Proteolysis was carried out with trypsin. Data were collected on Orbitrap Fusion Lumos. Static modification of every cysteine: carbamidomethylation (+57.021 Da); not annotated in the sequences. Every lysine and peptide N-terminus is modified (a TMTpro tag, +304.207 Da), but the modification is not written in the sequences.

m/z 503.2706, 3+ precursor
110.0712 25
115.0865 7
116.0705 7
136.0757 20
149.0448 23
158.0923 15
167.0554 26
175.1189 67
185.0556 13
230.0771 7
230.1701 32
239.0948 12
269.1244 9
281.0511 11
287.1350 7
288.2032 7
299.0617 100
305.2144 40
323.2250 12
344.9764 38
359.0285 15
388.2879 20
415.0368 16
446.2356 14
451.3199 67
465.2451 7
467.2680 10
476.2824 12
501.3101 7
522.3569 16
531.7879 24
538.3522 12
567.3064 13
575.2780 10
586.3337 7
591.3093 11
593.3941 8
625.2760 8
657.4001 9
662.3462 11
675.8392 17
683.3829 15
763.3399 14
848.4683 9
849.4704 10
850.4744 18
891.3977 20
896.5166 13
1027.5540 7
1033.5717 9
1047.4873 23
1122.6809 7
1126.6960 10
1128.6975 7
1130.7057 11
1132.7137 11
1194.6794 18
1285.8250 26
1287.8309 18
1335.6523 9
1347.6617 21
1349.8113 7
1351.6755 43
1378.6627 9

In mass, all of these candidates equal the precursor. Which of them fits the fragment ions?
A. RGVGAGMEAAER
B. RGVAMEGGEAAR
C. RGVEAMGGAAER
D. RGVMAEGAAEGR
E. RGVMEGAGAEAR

A; RGVGAGMEAAER.

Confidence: very high
Labelled peaks: 175.1189 -> y1 | 446.2356 -> y4 | 575.2780 -> y5 | 763.3399 -> y7 | 891.3977 -> y9 | 1047.4873 -> y11 | 467.2680 -> b7²⁺ | 531.7879 -> b8²⁺ | 567.3064 -> b9²⁺ | 158.0923 -> y1-NH3 | 287.1350 -> y2-NH3 | 501.3101 -> b2-NH3 | 657.4001 -> b4-NH3 | 305.2144 -> intact tag